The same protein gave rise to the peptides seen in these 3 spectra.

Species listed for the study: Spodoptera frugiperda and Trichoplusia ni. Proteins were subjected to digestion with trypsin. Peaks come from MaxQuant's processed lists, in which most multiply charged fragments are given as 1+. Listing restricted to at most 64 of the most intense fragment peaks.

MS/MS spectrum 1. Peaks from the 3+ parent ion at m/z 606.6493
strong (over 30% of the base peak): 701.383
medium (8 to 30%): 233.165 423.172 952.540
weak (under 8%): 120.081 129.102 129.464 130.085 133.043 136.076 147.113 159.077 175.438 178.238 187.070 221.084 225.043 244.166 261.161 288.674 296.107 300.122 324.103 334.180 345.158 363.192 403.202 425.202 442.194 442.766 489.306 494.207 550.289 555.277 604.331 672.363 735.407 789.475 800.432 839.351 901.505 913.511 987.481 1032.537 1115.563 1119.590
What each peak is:
701.383 y6
489.306 y4
604.331 y5
901.505 y8
1119.590 y10
159.077 a2
187.070 b2
129.102 y1-H2O
1032.537 y9
403.202 int(LASM)
442.194 int(PDQT)
555.277 int(PDQTL)
147.113 y1
130.085 y1-NH3
Possible identities:
1. GELTNLASMSIPDQTLK, very high

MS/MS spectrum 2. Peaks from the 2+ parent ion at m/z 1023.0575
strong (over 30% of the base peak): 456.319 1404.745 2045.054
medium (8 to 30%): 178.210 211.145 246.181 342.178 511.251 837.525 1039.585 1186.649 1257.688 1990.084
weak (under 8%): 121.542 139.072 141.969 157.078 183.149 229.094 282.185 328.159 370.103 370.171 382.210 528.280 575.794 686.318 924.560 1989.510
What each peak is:
456.319 y4
1404.745 y13
1257.688 y12
1039.585 y10
342.178 int(NNL)
246.181 y2
211.145 int(PI)
1186.649 y11
511.251 b5-NH3
837.525 y8
370.171 int(SPNA)
382.210 int(PNAV)
924.560 y9
528.280 b5
183.149 int(PI-CO)
229.094 int(NN)
282.185 b3-H2O
Possible identities:
1. ISVNNLFAFDSPNAVPIVK, very high

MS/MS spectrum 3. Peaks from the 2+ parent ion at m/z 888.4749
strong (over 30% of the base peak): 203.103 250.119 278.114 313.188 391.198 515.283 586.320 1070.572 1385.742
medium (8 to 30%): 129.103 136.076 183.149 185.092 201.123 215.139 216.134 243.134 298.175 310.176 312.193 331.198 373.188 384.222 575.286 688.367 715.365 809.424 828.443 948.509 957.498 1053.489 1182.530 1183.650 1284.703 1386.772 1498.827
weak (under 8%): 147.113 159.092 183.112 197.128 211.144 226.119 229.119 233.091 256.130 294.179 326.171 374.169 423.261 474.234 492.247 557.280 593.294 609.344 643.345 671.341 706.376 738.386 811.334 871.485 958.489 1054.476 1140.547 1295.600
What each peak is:
250.119 a2
313.188 y3-H2O
515.283 y5
278.114 b2
391.198 b3
1070.572 y10
1385.742 y13
203.103 y2
586.320 y6
1498.827 y14
1284.703 y12
957.498 y9
1183.650 y11
384.222 int(APSK)
688.367 b6-H2O
136.076 imm Y
828.443 y8
331.198 y3
215.139 int(IT)
185.092 y2-H2O
216.134 int(SK)
575.286 b5-H2O
373.188 b3-H2O
715.365 y7
243.134 int(LE)
948.509 b8
706.376 b6
474.234 b4-H2O
492.247 b4
197.128 int(IT-H2O)
374.169 b3-NH3
593.294 b5
256.130 int(APS)
Possible identities:
1. NYITTLLELEAPSKPS, very high

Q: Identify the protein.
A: asparaginase (LOC113504784, A0A7E5WQV4, Trichoplusia ni).

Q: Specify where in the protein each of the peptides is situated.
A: ISVNNLFAFDSPNAVPIVK (231-249), GELTNLASMSIPDQTLK (401-417), NYITTLLELEAPSKPS (618-633).

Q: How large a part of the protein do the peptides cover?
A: Sequence coverage is 8% (52 of 633 residues).